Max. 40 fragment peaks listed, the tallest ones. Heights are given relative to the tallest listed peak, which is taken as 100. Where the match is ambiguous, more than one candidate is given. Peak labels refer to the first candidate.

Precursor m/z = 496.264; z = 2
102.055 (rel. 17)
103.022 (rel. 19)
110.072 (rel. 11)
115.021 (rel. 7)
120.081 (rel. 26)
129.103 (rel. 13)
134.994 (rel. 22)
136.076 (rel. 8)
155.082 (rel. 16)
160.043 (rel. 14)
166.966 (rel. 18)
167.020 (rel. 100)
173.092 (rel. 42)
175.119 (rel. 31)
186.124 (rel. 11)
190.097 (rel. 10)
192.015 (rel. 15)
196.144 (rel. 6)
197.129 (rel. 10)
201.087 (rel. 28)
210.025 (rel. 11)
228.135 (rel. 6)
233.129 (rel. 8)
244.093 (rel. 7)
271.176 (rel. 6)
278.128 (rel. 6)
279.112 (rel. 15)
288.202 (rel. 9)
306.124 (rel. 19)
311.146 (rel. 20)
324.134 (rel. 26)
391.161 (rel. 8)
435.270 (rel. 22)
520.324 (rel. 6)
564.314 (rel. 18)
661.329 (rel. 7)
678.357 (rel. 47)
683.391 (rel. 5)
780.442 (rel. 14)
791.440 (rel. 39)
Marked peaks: 175.119 [y1 +R]; 288.202 [y2 +L]; 435.270 [y3 +F]; 564.314 [y4 +E]; 678.357 [y5 +N]; 791.440 [y6 +L]; 201.087 [b2 +AE]; 271.176 [y2-NH3]; 661.329 [y5-NH3]; 173.092 [a2]; 391.161 [NEF internal]; 102.055 [Imm-E]; 120.081 [Imm-F]
Candidates:
  AELNEFLR (almost certain, 99%)
PTMs: none | Elemental formula: C44H70N12O14 | Calculated mass: 990.5134 Da | Intensity explained: 42% | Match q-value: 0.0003 | Taxon: Ixodes scapularis | Precursor neutral mass: 990.513 Da

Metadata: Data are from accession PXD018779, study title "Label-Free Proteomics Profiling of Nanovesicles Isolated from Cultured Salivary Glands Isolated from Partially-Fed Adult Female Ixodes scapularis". Species of origin: Ixodes scapularis. Salivary gland culture 24 h in vesicle-free L15C300; vesicles concentrated (300 kDa), sucrose gradient, ultracentrifuged; SDS-PAGE, silver stain, in-gel trypsin/Lys-C digestion, ZipTip; nanoLC C18 180 min gradient, Q Exactive HF DDA. Sample details: material: salivary gland extracellular vesicles; time: partially fed adult female, 24 hours ex vivo culture; medium: L15C300 vesicle-free medium; extract: sucrose gradient vesicle fraction. Digest: trypsin. Measured on Q Exactive HF.